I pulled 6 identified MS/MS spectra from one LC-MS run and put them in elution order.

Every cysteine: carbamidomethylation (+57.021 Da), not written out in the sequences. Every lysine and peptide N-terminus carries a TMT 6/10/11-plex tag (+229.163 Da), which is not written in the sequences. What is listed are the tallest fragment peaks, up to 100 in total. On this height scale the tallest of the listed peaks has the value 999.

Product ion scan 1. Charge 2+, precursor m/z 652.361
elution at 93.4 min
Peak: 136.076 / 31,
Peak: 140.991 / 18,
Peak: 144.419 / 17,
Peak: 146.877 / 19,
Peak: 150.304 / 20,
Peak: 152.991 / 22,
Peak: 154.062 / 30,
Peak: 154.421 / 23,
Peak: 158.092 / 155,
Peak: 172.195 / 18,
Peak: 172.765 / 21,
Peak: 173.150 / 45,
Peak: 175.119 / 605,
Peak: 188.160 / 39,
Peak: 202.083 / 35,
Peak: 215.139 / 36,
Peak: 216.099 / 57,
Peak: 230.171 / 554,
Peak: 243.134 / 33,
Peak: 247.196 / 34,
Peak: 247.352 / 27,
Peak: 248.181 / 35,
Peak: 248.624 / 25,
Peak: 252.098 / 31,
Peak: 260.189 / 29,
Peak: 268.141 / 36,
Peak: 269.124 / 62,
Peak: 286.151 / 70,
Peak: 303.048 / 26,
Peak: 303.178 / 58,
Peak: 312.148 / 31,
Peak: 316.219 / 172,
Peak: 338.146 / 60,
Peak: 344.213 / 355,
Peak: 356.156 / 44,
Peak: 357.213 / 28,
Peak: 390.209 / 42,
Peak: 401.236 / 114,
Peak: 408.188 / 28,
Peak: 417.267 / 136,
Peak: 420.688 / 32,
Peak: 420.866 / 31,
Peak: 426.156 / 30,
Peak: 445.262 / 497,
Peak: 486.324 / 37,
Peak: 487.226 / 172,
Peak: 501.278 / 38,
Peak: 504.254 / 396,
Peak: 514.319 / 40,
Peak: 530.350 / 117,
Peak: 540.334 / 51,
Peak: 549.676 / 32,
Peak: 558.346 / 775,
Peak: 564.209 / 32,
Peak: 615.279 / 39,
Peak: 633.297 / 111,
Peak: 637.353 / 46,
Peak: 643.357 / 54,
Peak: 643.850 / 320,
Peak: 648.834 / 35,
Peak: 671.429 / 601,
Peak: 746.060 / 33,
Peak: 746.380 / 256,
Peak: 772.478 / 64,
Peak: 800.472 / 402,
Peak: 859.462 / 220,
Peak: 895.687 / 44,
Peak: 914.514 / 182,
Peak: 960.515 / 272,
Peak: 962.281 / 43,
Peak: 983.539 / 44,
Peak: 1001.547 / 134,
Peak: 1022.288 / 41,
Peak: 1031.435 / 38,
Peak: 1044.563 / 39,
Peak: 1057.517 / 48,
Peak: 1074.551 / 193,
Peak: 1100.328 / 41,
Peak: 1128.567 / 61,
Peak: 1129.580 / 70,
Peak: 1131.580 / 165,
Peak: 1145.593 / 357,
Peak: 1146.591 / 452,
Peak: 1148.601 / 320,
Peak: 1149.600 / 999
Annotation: {"175.119": "y1 +R", "303.178": "y2 +Q", "390.209": "y3 +S", "504.254": "y4 +N", "633.297": "y5 +E", "746.380": "y6 +L", "859.462": "y7 +L", "960.515": "y8 +T", "344.213": "b1 +N", "445.262": "b2 +T", "558.346": "b3 +L", "671.429": "b4 +L", "800.472": "b5 +E", "914.514": "b6 +N", "1001.547": "b7 +S", "158.092": "y1-NH3", "286.151": "y2-NH3", "487.226": "y4-NH3", "540.334": "b3-H2O", "983.539": "b7-H2O", "316.219": "a1", "417.267": "a2", "530.350": "a3", "772.478": "a5", "643.357": "p-H2O²⁺", "643.850": "p-NH3²⁺", "202.083": "int. NS", "215.139": "int. TL", "216.099": "int. SQ", "243.134": "int. LE", "230.171": "cleaved tag"}
Candidate sequences:
#1 NTLLENSQR (prob. 0.99)
Modified residues: only the fixed ones
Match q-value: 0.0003
Protein match: Spermatogenesis-associated protein 20 (SPATA20, Q8TB22)
Protein positions: 210-218
Observed mass: 1302.707 Da
Order not fixed by the main ion series: none

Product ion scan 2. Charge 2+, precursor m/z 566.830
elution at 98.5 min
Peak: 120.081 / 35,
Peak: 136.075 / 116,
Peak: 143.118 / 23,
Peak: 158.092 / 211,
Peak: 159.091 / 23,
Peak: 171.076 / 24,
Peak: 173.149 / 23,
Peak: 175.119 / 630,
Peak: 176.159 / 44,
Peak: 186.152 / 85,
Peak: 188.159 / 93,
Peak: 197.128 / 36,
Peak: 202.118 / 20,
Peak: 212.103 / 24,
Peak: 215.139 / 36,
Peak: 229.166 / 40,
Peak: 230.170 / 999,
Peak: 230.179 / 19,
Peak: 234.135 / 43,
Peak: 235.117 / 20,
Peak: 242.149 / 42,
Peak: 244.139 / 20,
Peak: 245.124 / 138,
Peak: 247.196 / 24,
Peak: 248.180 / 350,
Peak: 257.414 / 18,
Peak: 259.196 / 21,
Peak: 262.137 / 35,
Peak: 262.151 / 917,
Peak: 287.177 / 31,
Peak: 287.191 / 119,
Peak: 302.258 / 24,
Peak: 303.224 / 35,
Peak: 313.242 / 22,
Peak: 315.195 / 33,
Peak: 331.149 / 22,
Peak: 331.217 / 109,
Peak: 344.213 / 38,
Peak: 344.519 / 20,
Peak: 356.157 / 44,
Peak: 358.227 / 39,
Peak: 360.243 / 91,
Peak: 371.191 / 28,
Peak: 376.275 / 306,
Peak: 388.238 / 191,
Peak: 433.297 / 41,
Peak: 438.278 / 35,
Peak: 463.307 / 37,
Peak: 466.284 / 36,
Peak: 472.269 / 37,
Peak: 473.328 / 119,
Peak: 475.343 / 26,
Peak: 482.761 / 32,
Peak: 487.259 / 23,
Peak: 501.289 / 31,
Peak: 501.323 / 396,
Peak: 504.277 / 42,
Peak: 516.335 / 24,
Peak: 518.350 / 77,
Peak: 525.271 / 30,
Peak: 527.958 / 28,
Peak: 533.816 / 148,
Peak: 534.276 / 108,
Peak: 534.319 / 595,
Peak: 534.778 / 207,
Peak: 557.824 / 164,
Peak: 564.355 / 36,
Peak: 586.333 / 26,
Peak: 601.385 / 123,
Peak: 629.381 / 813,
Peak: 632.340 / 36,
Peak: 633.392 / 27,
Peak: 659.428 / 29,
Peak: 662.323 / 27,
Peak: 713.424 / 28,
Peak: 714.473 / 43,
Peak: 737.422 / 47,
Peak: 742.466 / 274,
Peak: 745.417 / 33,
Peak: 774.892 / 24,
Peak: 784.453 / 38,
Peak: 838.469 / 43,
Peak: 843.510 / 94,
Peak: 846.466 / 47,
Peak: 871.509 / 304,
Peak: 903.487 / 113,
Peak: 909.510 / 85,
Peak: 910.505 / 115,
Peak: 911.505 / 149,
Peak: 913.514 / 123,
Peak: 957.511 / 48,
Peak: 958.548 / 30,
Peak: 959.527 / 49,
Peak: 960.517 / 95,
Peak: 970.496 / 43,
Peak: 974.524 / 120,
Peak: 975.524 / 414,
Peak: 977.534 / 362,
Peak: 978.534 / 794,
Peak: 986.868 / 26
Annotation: {"175.119": "y1 +R", "262.151": "y2 +S", "504.277": "y4 +LE", "632.340": "y5 +Q", "745.417": "y6 +L", "846.466": "y7 +T", "287.191": "b1 +G", "388.238": "b2 +T", "501.323": "b3 +L", "629.381": "b4 +Q", "742.466": "b5 +L", "871.509": "b6 +E", "958.548": "b7 +S", "158.092": "y1-NH3", "244.139": "y2-H2O", "245.124": "y2-NH3", "259.196": "a1", "360.243": "a2", "473.328": "a3", "601.385": "a4", "714.473": "a5", "843.510": "a6", "557.824": "p-H2O²⁺", "371.191": "int. QLE", "230.170": "cleaved tag"}
Candidate sequences:
#1 GTLQLESR (prob. 0.99)
Modified residues: only the fixed ones
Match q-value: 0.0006
Protein match: Arf-GAP with SH3 domain, ANK repeat and PH domain-containing protein 3 (ASAP3, Q8TDY4)
Protein positions: 270-277
Observed mass: 1131.645 Da
Order not fixed by the main ion series: none

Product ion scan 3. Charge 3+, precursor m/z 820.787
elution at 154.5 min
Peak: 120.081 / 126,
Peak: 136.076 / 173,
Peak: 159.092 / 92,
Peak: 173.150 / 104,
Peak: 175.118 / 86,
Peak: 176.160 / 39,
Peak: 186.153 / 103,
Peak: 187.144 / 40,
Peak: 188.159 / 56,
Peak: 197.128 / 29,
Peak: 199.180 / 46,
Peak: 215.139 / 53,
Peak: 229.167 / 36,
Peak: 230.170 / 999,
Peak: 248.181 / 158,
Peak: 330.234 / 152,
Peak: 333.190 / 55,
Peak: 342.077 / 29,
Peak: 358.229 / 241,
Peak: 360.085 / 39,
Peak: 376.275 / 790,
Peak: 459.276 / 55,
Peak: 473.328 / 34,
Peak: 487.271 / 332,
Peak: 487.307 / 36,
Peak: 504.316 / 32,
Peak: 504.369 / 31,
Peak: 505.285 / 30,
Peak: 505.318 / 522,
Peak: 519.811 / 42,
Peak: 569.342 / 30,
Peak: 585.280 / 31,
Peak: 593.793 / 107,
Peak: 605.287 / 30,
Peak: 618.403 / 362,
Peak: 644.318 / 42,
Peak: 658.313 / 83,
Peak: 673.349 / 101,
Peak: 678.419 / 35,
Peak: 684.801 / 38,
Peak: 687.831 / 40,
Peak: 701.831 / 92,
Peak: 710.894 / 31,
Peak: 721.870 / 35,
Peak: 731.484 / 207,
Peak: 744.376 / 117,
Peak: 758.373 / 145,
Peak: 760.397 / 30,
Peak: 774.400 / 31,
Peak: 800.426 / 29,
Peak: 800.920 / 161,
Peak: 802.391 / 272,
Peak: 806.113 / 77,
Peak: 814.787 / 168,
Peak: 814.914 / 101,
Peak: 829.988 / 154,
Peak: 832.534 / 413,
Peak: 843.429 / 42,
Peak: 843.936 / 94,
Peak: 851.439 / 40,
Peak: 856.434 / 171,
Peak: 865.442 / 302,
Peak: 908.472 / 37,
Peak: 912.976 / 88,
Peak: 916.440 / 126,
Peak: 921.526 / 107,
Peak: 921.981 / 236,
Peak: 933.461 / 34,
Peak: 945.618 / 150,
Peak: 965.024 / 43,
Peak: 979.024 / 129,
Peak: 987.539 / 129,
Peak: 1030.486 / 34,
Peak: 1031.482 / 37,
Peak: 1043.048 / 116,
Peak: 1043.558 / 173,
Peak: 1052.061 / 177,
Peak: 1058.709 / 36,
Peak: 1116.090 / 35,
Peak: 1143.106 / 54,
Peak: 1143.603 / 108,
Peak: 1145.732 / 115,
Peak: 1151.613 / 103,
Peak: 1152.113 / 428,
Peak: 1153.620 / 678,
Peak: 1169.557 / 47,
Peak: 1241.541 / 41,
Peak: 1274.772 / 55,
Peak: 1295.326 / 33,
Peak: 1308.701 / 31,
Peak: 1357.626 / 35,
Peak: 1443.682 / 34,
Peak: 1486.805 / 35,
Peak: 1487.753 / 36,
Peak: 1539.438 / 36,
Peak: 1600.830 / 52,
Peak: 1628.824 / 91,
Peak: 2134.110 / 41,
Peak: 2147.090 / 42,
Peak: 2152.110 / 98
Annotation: {"376.275": "y1 +K", "505.318": "y2 +E", "618.403": "y3 +I", "731.484": "y4 +L", "832.534": "y5 +T", "945.618": "y6 +I", "1058.709": "y7 +L", "1145.732": "y8 +S", "1274.772": "y9 +E", "829.988": "y12²⁺ +NNR", "987.539": "y14²⁺ +WE", "1052.061": "y15²⁺ +E", "358.229": "b1 +Q", "487.271": "b2 +E", "673.349": "b3 +W", "802.391": "b4 +E", "916.440": "b5 +N", "1030.486": "b6 +N", "593.793": "b7²⁺ +R", "658.313": "b8²⁺ +E", "701.831": "b9²⁺ +S", "758.373": "b10²⁺ +L", "1628.824": "b11 +I", "814.914": "b11²⁺", "865.442": "b12²⁺ +T", "921.981": "b13²⁺ +L", "1043.048": "b15²⁺ +IE", "487.307": "y2-H2O", "979.024": "y14-NH3²⁺", "1043.558": "y15-NH3²⁺", "1169.557": "b7-NH3", "585.280": "b7-NH3²⁺", "856.434": "b12-H2O²⁺", "912.976": "b13-H2O²⁺", "330.234": "a1", "459.276": "a2", "774.400": "a4", "1600.830": "a11", "814.787": "p-H2O³⁺", "187.144": "int. IT-CO", "197.128": "int. IT-H2O", "215.139": "int. IT", "159.092": "immonium W", "230.170": "cleaved tag", "1031.482": "b6 13C"}
Candidate sequences:
#1 QEWENNRESLITLIEK (prob. 0.99)
Modified residues: only the fixed ones
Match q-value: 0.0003
Protein match: Carboxypeptidase D (CPD, O75976)
Protein positions: 364-379
Observed mass: 2459.339 Da
Order not fixed by the main ion series: none

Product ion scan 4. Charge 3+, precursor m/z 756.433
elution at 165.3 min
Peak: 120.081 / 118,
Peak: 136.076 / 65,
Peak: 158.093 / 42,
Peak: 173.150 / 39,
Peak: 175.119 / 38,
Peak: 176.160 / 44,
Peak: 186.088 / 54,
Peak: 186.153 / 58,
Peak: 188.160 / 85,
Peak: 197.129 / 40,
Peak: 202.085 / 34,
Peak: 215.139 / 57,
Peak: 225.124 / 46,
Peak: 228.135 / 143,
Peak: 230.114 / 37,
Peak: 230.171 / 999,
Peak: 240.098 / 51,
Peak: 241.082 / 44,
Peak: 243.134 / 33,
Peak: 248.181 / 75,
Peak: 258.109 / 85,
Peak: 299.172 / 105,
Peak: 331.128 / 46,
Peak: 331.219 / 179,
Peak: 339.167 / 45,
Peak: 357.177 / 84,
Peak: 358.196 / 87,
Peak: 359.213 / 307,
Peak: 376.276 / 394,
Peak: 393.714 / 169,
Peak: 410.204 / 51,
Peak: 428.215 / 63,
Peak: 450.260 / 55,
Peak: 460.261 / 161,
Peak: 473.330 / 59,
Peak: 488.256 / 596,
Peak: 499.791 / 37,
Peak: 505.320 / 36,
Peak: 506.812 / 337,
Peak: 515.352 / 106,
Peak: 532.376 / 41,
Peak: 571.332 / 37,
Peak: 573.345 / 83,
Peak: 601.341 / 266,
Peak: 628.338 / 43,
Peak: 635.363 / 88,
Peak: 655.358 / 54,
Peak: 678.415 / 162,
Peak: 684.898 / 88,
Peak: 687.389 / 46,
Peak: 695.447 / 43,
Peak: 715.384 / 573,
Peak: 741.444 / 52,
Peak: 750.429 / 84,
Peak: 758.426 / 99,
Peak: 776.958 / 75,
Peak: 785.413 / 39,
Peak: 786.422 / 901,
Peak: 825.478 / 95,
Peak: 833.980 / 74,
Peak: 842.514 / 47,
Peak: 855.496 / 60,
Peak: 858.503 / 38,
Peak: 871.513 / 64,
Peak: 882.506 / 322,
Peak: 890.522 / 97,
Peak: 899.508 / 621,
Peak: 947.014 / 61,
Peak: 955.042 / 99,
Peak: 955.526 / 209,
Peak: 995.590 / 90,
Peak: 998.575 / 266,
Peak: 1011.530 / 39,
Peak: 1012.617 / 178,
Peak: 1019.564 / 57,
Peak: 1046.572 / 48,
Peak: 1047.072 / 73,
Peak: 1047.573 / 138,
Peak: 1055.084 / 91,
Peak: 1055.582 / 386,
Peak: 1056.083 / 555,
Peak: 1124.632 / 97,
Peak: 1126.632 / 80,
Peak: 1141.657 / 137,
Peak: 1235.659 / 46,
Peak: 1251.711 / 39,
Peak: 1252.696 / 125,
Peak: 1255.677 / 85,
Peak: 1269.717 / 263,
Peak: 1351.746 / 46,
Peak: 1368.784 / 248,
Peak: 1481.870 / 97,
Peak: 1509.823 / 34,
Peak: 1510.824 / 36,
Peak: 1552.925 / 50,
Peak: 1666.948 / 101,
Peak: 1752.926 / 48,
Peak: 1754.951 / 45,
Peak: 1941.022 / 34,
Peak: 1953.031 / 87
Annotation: {"376.276": "y1 +K", "532.376": "y2 +R", "695.447": "y3 +Y", "842.514": "y4 +F", "1012.617": "y6 +LG", "506.812": "y6²⁺", "1141.657": "y7 +E", "571.332": "y7²⁺", "1269.717": "y8 +Q", "635.363": "y8²⁺", "684.898": "y9²⁺ +V", "1481.870": "y10 +L", "741.444": "y10²⁺", "776.958": "y11²⁺ +A", "1666.948": "y12 +N", "833.980": "y12²⁺", "890.522": "y13²⁺ +I", "955.042": "y14²⁺ +E", "359.213": "b1 +E", "488.256": "b2 +E", "601.341": "b3 +I", "715.384": "b4 +N", "786.422": "b5 +A", "899.508": "b6 +L", "998.575": "b7 +V", "1126.632": "b8 +Q", "1255.677": "b9 +E", "515.352": "y2-NH3", "678.415": "y3-NH3", "825.478": "y4-NH3", "882.506": "y5-NH3", "995.590": "y6-NH3", "1124.632": "y7-NH3", "1251.711": "y8-H2O", "1252.696": "y8-NH3", "1351.746": "b10-NH3", "331.219": "a1", "460.261": "a2", "573.345": "a3", "687.389": "a4", "758.426": "a5", "871.513": "a6", "750.429": "p-H2O³⁺", "158.093": "int. NA-CO", "186.088": "int. NA", "215.139": "int. EI-CO", "225.124": "int. EI-H2O", "228.135": "int. IN", "230.114": "int. QE-CO", "240.098": "int. QE-H2O", "243.134": "int. EI", "258.109": "int. QE", "299.172": "int. INA", "339.167": "int. EIN-H2O", "357.177": "int. EIN", "428.215": "int. EINA", "120.081": "immonium F", "136.076": "immonium Y", "230.171": "cleaved tag"}
Candidate sequences:
#1 EEINALVQELGFYRK (prob. 0.99)
Modified residues: only the fixed ones
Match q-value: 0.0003
Protein match: Selenoprotein M (SELENOM, Q8WWX9)
Protein positions: 103-117
Observed mass: 2266.277 Da
Order not fixed by the main ion series: L10-G11

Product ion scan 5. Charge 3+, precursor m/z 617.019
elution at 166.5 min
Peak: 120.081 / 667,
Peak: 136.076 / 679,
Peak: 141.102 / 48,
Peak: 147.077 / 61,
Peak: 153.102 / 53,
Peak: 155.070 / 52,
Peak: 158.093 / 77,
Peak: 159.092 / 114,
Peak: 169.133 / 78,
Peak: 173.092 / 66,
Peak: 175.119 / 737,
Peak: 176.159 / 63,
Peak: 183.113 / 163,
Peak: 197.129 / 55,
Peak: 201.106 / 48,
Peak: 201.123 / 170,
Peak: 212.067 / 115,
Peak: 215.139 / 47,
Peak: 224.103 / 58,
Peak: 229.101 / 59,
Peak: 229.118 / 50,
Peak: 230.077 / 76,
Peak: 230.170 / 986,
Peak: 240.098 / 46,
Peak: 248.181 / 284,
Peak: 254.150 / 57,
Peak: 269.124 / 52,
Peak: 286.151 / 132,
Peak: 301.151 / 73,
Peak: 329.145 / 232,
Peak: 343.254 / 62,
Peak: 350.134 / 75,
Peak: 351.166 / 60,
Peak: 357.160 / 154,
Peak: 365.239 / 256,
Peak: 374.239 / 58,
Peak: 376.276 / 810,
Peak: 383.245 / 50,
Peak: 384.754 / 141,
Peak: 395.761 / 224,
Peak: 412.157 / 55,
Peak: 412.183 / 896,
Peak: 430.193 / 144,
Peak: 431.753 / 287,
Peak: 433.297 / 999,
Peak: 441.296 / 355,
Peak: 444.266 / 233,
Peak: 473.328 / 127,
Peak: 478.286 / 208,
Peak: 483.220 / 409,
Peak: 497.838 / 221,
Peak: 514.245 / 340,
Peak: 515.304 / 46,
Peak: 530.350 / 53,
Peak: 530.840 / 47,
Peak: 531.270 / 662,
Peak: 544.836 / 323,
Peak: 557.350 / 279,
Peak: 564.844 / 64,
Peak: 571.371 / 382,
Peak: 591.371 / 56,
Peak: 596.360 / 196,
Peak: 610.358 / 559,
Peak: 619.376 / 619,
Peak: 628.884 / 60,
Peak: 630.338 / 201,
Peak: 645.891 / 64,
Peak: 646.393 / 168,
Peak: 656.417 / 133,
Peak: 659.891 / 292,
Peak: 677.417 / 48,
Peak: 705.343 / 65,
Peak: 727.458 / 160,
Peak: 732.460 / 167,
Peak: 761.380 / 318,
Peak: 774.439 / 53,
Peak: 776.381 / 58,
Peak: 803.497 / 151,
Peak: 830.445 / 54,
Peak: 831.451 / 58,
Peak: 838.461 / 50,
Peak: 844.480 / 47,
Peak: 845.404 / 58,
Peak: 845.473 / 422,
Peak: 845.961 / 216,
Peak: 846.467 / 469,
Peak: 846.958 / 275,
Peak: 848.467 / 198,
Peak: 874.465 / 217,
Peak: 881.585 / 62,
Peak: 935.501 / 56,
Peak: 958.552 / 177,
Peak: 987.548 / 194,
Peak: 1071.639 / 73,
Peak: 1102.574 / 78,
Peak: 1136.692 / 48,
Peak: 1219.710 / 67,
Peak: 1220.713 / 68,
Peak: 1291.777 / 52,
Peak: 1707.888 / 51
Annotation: {"175.119": "y1 +R", "531.270": "y4 +PMQ", "630.338": "y5 +V", "761.380": "y6 +M", "874.465": "y7 +L", "987.548": "y8 +L", "1102.574": "y9 +D", "478.286": "b2 +FT", "591.371": "b3 +L", "374.239": "b4²⁺ +R", "431.753": "b5²⁺ +D", "544.836": "b7²⁺ +LL", "1219.710": "b8 +M", "610.358": "b8²⁺", "659.891": "b9²⁺ +V", "158.093": "y1-NH3", "286.151": "y2-NH3", "514.245": "y4-NH3", "845.473": "b5-NH3", "958.552": "b6-NH3", "1071.639": "b7-NH3", "357.160": "int. PMQ", "120.081": "immonium F", "230.170": "cleaved tag", "1220.713": "b8 13C"}
Candidate sequences:
#1 FTLRDLLMVPMQR (prob. 0.99)
Modified residues: only the fixed ones
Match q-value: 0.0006
Protein match: Proto-oncogene vav (VAV1, P15498)
Protein positions: 320-332
Observed mass: 1848.035 Da
Order not fixed by the main ion series: F1-T2, P10-Q12

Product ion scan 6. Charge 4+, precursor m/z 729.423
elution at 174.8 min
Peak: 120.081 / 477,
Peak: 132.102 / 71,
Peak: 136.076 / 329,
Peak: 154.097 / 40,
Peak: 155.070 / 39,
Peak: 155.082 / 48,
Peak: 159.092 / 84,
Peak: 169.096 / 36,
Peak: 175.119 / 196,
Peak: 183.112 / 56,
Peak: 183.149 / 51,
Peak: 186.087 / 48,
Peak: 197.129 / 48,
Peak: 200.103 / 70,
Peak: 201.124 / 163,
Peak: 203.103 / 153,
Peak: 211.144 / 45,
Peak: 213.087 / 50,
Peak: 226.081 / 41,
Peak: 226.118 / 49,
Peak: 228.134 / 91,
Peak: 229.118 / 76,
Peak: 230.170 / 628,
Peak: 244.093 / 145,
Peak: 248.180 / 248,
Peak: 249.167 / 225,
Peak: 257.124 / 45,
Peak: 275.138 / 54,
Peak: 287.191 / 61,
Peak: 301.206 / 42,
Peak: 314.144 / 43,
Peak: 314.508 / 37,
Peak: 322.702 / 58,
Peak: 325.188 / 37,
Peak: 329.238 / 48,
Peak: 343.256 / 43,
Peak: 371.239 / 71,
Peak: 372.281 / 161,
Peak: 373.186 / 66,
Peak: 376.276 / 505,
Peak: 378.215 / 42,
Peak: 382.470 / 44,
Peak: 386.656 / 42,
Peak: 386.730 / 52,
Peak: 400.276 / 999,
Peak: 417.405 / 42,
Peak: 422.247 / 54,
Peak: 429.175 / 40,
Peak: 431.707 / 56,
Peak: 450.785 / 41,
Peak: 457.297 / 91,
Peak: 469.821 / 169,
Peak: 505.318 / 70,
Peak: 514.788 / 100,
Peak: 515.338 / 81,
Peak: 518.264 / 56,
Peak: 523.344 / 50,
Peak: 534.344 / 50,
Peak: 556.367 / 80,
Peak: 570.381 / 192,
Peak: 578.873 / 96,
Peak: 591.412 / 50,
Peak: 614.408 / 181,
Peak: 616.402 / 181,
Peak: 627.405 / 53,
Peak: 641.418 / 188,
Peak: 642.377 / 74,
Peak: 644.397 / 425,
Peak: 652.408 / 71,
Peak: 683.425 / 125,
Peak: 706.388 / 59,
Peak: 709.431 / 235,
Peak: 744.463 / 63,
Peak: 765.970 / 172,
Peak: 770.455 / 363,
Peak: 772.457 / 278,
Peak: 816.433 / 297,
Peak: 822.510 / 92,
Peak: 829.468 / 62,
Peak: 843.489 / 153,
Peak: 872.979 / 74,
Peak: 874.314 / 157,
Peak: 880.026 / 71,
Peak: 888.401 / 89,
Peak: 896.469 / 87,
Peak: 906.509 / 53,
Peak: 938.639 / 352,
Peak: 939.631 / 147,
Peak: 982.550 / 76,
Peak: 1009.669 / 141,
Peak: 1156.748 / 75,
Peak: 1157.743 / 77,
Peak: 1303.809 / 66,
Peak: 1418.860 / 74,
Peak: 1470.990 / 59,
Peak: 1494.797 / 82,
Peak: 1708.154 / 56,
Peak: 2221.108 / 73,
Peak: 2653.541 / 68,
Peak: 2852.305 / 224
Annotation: {"175.119": "y1 +R", "371.239": "y3 +PV", "938.639": "y6 +PLK", "469.821": "y6²⁺", "1009.669": "y7 +A", "1156.748": "y8 +F", "578.873": "y8²⁺", "1303.809": "y9 +F", "652.408": "y9²⁺", "709.431": "y10²⁺ +N", "765.970": "y11²⁺ +I", "822.510": "y12²⁺ +I", "880.026": "y13²⁺ +D", "287.191": "b1 +G", "400.276": "b2 +L", "644.397": "b4 +PF", "772.457": "b5 +Q", "843.489": "b6 +A", "372.281": "a2", "616.402": "a4", "744.463": "a5", "257.124": "int. ANA", "314.144": "int. QAN", "373.186": "int. PFQ", "429.175": "int. NAQD", "120.081": "immonium F", "230.170": "cleaved tag", "1157.743": "y8 13C"}
Candidate sequences:
#1 GLPFQANAQDIINFFAPLKPVR (prob. 0.99)
Modified residues: only the fixed ones
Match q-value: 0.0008
Protein match: G-rich sequence factor 1 (GRSF1, Q12849)
Protein positions: 407-428
Observed mass: 2913.663 Da
Order not fixed by the main ion series: P3-F4, N7-Q9, P17-K19, P20-V21

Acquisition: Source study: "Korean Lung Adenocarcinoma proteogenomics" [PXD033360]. This sample is of Homo sapiens origin. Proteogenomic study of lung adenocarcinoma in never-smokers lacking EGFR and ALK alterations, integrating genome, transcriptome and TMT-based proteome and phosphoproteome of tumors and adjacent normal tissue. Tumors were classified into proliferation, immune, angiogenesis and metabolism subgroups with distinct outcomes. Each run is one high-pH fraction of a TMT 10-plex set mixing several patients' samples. Sample conditions: material: lung tissue; clinical group: never-smoker lung adenocarcinoma without EGFR or ALK alteration; extract: tryptic peptides, high-pH reversed-phase fraction, global proteome; fraction: 10. The protein sample was treated with trypsin for digestion. Fragmentation by HCD; spectra measured on Q Exactive.